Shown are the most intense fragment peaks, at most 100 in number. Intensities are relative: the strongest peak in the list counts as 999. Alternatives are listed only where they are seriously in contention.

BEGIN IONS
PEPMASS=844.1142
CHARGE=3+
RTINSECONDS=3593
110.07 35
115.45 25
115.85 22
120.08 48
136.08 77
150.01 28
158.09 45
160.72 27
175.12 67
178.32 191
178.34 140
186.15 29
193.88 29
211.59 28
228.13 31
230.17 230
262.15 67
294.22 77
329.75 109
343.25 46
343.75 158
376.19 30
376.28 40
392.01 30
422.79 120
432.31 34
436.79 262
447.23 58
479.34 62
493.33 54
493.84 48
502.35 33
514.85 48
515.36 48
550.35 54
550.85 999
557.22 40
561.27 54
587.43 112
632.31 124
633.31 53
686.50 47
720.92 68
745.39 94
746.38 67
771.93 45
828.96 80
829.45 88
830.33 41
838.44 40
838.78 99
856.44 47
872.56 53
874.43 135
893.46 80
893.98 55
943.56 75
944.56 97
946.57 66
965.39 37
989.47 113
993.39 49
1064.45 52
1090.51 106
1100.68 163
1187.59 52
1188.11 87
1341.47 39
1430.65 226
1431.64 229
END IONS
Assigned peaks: 175.12 y1 +R, 262.15 y2 +S, 447.23 y4 +AN, 561.27 y5 +N, 632.31 y6 +A, 745.39 y7 +I, 874.43 y8 +E, 989.47 y9 +N(deam), 1090.51 y10 +T, 1430.65 y13 +PNE, 587.43 b1 +(tmt)-K(tmt), 294.22 b1^2, 686.50 b2 +V, 343.75 b2^2, 872.56 b3 +W, 436.79 b3^2, 493.33 b4^2 +L, 1100.68 b5 +D, 550.85 b5^2, 720.92 b8^2 +PNE, 828.96 b10^2 +TN(deam), 158.09 y1-NH3, 856.44 y8-H2O, 838.44 prec-NH3^3, 557.22 int(PNETN(deam)), 230.17 cleaved tag, 829.45 b10^2 13C, 1431.64 y13 13C
Likeliest peptide: (tmt)-K(tmt)VWLDPNETN(deam)EIANANSR
P(correct): 0.99
Not ruled out: none in contention
Monoisotopic mass: 2529.3229 Da
Bond coverage: 14 of 17
Protein: Large ribosomal subunit protein eL19 (RPL19, P84098)
Taxon: Homo sapiens
Precursor neutral mass: 2529.321 Da
Order not fixed by the main ion series: P6-E8, A15-N16

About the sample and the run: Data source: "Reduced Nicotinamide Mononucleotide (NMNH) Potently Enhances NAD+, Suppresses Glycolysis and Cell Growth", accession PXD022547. The biological material was derived from Homo sapiens. Experimental condition: material: cultured cells. Peptides were generated by digestion with trypsin. Fragmentation was carried out by HCD, with Orbitrap Fusion Lumos as the instrument.